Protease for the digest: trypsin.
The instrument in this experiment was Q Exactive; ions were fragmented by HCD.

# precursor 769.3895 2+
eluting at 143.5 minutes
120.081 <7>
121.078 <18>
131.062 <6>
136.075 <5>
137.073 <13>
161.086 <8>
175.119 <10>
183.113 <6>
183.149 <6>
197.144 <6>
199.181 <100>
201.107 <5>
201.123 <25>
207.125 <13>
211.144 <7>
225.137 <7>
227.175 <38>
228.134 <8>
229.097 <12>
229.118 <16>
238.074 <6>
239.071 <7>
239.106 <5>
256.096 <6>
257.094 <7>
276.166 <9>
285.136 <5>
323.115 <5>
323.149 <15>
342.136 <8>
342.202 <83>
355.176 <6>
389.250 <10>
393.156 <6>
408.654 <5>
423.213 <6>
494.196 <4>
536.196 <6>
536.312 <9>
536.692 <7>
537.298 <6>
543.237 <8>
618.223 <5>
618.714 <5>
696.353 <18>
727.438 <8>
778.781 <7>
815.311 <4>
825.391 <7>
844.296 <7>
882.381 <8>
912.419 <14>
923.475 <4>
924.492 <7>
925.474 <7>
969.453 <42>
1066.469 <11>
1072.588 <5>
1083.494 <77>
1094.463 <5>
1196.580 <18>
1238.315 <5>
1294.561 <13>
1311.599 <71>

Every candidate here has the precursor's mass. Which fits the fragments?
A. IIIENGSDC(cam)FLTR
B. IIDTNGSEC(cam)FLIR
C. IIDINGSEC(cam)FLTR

IIDINGSEC(cam)FLTR, candidate C. Matches (b and y ions) = 7 for A, 5 for B and 13 for C.

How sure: 0.99
Fragment assignments: F immonium = 120.081; y1 = 175.119; a2 = 199.181; int(ID-CO) = 201.123; b2 = 227.175; int(IN) = 228.134; int(ID) = 229.118; y2 = 276.166; b3 = 342.202; y3 = 389.250; y4 = 536.312; y5 = 696.353; y6 = 825.391; y7 = 912.419; y8 = 969.453; y9-NH3 = 1066.469; y9 = 1083.494; y10 = 1196.580; y11-NH3 = 1294.561; y11 = 1311.599